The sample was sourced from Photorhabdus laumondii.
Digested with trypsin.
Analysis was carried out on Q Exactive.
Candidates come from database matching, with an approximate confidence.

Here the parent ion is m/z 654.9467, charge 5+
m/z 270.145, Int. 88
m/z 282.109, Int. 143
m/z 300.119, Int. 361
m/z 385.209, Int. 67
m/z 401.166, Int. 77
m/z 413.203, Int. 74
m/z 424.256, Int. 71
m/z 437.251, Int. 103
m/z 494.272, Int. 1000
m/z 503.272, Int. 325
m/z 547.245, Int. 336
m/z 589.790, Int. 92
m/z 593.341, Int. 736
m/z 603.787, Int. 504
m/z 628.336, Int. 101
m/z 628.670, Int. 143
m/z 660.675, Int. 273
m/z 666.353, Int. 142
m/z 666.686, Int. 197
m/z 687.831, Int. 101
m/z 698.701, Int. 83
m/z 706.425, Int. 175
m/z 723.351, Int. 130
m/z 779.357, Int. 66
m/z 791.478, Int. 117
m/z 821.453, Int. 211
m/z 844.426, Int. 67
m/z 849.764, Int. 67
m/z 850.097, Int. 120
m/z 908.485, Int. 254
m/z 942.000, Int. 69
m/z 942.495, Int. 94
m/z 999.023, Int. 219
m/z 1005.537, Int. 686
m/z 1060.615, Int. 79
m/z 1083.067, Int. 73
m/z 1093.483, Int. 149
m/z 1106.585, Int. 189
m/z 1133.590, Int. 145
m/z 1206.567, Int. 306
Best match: LGGNYHHQGELPAAKPVINPATPSDIVGYVR
Chance of being right: 99%
Next best: n/a
Modifications: none; Elemental formula: C147H228N42O43; Precursor mass error: +0.8 ppm; Bond coverage: 16 of 30; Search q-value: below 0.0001; Source protein: Bifunctional protein PutA (putA, A0A6L9JJ78); Residues: 651-681; Protein's organism: Photorhabdus laumondii; Residues whose order the peaks leave open: L1-H7, Q8-E10, P12-A13, K15-I18, Y29-R31
Assignments:
270.145	internal PAT
282.109	internal PSD-H2O
300.119	internal PSD
385.209	internal DIVG
401.166	internal TPSD
413.203	internal PSDI
424.256	internal PVIN
437.251	y_3+
494.272	y_4+
503.272	y_9++
547.245	b_10++
593.341	y_5+
603.787	b_11++
628.336	b_18+++
628.670	b_18+++ isotope
666.353	b_19+++
666.686	b_19+++ isotope
687.831	b_13++
698.701	b_20+++
706.425	y_6+
723.351	b_14++
779.357	b_7+
821.453	y_7+
908.485	y_8+
942.000	b_18++
942.495	b_18++ isotope
999.023	b_19++
1005.537	y_9+
1083.067	b_21++
1093.483	b_10+
1106.585	y_10+
1133.590	b_22++
1206.567	b_11+